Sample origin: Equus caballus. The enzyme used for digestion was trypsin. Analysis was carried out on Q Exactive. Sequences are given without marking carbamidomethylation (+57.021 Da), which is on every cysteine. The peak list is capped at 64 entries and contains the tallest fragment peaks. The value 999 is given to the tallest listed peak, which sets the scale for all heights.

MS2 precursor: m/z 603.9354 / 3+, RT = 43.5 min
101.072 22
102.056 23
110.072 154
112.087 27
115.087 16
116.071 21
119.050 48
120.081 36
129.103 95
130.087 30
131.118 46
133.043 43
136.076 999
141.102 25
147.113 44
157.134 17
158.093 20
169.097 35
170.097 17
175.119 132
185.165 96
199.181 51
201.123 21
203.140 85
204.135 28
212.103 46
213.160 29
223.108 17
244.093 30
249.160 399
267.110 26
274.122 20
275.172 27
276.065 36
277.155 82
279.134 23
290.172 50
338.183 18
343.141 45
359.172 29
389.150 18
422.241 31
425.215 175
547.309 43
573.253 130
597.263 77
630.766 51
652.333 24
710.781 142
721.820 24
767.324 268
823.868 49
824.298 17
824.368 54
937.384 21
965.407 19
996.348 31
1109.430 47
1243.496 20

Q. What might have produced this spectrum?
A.
1. YLLCDYNRDGDSYR, probability 99%

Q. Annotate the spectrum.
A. imm Y 136.08 | a(2) 249.16 | y(12)++ 767.32 | y(3) 425.22 | y(11)++ 710.78 | y(1) 175.12 | y(9)++ 573.25 | b(2) 277.16 | y(5) 597.26 | y(13)++ isotope 824.37 | y(10)++ 630.77 | y(13)++ 823.87 | imm C(cam) 133.04 | internal-CD 276.07 | imm R-NH3 112.09 | y(1)-NH3 158.09 | y(10)-NH3 1243.50 | internal-LC 274.12 | y(8)-NH3 965.41 | y(2) 338.18 | internal-LCD 389.15